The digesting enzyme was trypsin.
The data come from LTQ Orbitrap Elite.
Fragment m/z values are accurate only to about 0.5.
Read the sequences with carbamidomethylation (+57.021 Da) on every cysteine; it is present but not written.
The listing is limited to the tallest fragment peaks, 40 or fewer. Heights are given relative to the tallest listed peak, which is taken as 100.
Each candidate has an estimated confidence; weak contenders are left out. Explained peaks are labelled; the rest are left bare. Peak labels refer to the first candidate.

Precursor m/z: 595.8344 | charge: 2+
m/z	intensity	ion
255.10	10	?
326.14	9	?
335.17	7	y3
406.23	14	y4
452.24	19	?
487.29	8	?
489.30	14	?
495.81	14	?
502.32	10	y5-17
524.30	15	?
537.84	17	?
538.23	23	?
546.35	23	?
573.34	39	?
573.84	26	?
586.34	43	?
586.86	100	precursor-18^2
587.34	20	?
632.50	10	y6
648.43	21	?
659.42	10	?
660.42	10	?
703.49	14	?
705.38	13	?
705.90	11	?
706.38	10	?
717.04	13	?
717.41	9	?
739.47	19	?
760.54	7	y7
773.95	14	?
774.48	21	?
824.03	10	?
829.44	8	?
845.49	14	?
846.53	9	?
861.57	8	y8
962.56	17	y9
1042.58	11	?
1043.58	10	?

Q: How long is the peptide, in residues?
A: Its length is 11 residues.

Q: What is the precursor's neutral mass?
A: 1189.654 Da. Working: subtract the proton mass 1.00728 from the m/z, then multiply by 2.

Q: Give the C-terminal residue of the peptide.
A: That is lysine (K).

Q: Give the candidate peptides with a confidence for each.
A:
- IDTTQILATSK [0.99]

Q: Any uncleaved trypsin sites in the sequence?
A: None were missed.

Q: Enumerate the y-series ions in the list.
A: y3, y4, y6, y7, y8 and y9.